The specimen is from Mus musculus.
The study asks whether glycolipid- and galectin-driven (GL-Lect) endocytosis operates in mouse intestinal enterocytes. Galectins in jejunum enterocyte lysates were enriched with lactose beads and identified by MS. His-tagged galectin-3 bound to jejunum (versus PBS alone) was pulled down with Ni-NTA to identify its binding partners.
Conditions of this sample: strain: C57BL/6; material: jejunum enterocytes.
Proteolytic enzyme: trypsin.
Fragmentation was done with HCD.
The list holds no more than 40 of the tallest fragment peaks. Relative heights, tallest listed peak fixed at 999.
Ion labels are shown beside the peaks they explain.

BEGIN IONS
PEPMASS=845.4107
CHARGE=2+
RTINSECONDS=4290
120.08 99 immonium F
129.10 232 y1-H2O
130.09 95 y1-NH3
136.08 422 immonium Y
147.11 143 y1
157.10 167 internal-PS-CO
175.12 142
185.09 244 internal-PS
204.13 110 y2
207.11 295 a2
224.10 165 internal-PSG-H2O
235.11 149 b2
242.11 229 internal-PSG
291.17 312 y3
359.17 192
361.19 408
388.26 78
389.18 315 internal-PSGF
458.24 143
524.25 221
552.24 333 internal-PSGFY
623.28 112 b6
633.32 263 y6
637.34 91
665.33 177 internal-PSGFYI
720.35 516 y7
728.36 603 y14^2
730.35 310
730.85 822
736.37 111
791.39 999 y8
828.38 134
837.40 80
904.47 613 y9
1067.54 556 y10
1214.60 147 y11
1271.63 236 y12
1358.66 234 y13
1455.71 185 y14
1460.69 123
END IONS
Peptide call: YAPSGFYIASGD(+57.02)ISGK (0.70)
Neutral mass: 1688.807 Da